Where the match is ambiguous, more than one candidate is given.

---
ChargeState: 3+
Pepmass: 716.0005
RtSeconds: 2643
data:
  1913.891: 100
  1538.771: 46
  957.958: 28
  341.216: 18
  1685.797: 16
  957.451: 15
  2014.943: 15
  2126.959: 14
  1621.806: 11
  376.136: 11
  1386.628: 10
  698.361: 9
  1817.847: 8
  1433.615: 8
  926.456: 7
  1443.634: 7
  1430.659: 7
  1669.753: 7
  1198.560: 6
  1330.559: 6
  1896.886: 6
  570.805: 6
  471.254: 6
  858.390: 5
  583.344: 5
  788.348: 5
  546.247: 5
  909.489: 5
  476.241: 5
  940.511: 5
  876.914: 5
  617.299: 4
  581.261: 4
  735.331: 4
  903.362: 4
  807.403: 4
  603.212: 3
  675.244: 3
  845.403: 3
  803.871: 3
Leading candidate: MTPMM[Oxidation]PDSVEANKDIEPPK
Confidence: 70%
Runners-up: MTPM[Oxidation]MPDSVEANKDIEPPK, 25%
Measured neutral mass: 2144.980 Da
Peak labels under the best match:
ion	m/z
y3	341.216
y5	583.344
y6	698.361
y8	940.511
y10 2+	570.805
y14	1538.771
y15	1685.797
y17	1913.891
y17 2+	957.451
y18	2014.943
y15-CH4SO	1621.806
y17-NH3	1896.886
int PMM[Oxidation]	376.136
int NKDI	471.254
int PMM[Oxidation]PDS	675.244
y17 2+ isotope	957.958

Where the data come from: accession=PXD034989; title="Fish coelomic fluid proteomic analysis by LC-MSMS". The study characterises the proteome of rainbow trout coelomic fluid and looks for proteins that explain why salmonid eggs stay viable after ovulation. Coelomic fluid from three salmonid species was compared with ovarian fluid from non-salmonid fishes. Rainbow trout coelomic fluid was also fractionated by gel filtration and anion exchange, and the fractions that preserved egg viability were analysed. Cleavage enzyme: trypsin. Tandem mass spectra were obtained on timsTOF Pro.